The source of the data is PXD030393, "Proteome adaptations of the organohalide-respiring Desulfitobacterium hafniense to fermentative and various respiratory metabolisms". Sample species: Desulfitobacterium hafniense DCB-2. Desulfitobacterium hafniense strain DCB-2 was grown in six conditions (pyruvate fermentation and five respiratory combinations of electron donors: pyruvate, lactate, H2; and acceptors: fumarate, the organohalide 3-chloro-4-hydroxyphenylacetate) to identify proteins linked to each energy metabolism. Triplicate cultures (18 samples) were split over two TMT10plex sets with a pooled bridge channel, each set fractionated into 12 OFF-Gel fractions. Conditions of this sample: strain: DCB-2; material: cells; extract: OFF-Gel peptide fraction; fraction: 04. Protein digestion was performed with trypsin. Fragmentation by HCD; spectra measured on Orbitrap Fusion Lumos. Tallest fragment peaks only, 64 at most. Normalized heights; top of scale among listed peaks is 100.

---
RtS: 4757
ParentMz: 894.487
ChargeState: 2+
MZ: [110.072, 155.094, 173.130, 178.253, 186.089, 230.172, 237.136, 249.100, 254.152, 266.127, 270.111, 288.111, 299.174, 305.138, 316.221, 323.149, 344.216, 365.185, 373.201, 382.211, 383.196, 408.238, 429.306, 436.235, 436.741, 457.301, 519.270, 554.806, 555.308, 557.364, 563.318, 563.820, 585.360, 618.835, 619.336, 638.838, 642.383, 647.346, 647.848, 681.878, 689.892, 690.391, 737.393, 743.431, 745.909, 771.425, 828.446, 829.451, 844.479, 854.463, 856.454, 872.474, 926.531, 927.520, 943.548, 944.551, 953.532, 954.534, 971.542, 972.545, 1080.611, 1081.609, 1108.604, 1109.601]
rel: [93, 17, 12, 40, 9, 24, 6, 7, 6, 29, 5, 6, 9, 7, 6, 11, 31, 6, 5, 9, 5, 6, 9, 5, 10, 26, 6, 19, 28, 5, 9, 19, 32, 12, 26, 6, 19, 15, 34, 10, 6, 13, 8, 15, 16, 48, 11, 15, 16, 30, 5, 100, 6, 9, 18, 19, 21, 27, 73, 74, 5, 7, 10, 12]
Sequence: (tmt)-NLQGETVHQGITVY
Chance of being right: 0.99
Mods: a TMT 6/10/11-plex tag on the N-terminus
Elemental formula: C76[13C]4H127N20[15N]O25
Theoretical neutral mass: 1786.9417 Da
Explained intensity: 67%
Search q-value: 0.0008
Protein's organism: Desulfitobacterium hafniense
Stretches of unproven order: I11-Y14
Matched peaks: 344.22: b1 +(tmt)-N; 457.30: b2 +L; 585.36: b3 +Q; 642.38: b4 +G; 771.43: b5 +E; 872.47: b6 +T; 971.54: b7 +V; 1108.60: b8 +H; 554.81: b8^2; 618.84: b9^2 +Q; 647.35: b10^2 +G; 854.46: b6-H2O; 953.53: b7-H2O; 638.84: b10-NH3^2; 316.22: a1; 429.31: a2; 557.36: a3; 743.43: a5; 844.48: a6; 943.55: a7; 1080.61: a8; 186.09: internal QG; 237.14: internal VH; 266.13: internal HQ; 299.17: internal LQG; 323.15: internal HQG; 436.24: internal HQGI; 110.07: immonium H; 230.17: tag ion; 944.55: a7 13C; 972.55: b7 13C; 1109.60: b8 13C